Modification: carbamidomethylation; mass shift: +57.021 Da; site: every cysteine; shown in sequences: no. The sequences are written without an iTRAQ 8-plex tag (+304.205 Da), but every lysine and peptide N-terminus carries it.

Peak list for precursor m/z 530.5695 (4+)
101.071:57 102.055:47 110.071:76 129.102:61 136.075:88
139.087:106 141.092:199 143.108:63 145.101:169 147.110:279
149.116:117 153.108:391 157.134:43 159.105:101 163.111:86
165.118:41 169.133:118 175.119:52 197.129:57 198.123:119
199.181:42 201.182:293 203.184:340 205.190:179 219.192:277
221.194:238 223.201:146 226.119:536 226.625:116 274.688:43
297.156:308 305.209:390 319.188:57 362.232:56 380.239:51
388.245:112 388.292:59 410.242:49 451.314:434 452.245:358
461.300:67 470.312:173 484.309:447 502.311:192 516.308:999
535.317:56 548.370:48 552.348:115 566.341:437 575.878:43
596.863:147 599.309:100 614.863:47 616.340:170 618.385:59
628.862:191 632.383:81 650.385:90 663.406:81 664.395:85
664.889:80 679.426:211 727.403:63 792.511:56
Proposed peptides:
#1 M[+15.9949]FKPQALLDK: 99%
Calculated monoisotopic mass: 2118.2639 Da
Explained intensity: 36%
Measured neutral mass: 2118.249 Da
Order taken from the database: P4-Q5
Identified fragments:
516.308: b3++
566.341: y2
451.314: y1
305.209: tag ion
452.245: b1
297.156: int. PQA
679.426: y3
628.862: b5++
388.245: y4-NH3++
599.309: b2
101.071: Q immonium
535.317: b2-CH4SO
792.511: y4

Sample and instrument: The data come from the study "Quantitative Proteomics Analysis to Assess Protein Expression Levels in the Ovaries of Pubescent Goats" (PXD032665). Species sampled: Capra hircus. Sample details: strain: Anhui white goat; material: ovary; itraq mix: prepubertal and pubertal ovaries. Protease for the digest: trypsin. Instrument: Q Exactive HF.